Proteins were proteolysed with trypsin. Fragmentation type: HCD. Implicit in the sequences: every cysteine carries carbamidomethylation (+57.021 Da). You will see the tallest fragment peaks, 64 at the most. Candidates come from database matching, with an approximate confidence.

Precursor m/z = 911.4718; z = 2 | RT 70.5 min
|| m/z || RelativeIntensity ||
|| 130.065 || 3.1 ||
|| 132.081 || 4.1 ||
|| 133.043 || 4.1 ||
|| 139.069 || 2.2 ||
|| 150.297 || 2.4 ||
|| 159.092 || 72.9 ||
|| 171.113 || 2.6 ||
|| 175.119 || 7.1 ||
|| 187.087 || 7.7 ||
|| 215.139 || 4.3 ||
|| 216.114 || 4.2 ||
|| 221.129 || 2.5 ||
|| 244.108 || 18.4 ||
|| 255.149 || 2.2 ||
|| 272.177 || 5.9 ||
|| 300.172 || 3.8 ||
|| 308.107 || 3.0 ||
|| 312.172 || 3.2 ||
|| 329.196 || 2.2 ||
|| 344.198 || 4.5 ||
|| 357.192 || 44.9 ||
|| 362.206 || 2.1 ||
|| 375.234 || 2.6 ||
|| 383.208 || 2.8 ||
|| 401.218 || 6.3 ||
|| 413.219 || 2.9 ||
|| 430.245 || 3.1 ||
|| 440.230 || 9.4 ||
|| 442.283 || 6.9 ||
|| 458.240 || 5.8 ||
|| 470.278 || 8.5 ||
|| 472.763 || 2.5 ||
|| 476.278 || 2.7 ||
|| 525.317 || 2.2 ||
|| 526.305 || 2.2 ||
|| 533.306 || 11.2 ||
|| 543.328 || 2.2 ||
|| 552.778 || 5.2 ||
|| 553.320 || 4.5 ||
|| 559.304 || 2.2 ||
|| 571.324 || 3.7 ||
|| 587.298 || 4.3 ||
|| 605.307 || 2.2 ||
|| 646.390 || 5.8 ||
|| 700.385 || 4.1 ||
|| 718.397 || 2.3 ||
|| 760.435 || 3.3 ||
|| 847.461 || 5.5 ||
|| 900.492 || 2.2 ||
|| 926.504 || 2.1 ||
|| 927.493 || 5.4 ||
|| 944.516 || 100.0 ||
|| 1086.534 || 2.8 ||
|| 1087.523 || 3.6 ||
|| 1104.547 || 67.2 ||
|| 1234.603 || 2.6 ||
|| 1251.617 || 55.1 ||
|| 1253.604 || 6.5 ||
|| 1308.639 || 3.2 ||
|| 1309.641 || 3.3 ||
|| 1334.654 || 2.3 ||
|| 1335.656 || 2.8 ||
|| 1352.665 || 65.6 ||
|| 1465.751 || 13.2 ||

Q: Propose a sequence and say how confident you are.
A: {"LGWLTFCPSNLGTTVR": 0.99}

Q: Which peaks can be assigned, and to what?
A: 133.043 -> imm(C(cam)); 159.092 -> imm(W); 171.113 -> b2; 175.119 -> y1; 215.139 -> internal LT; 216.114 -> internal GW-28; 244.108 -> internal GW; 272.177 -> internal WL-28; 300.172 -> internal WL; 308.107 -> internal FC; 329.196 -> a3; 344.198 -> internal LTF-18; 357.192 -> b3; 362.206 -> internal LTF; 375.234 -> y3; 383.208 -> internal WLT-18; 401.218 -> internal WLT; 442.283 -> a4; 458.240 -> internal GWLT; 470.278 -> b4; 472.763 -> y9^2; 533.306 -> y5; 543.328 -> a5; 552.778 -> y10^2; 571.324 -> b5; 646.390 -> y6; 700.385 -> b6-18; 718.397 -> b6; 760.435 -> y7; 847.461 -> y8; 926.504 -> y9-18; 927.493 -> y9-17; 944.516 -> y9; 1086.534 -> y10-18; 1087.523 -> y10-17; 1104.547 -> y10; 1251.617 -> y11; 1334.654 -> y12-18; 1335.656 -> y12-18 13C; 1352.665 -> y12; 1465.751 -> y13

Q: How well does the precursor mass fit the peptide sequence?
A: Calculated m/z: 911.4694; error: +2.6 ppm.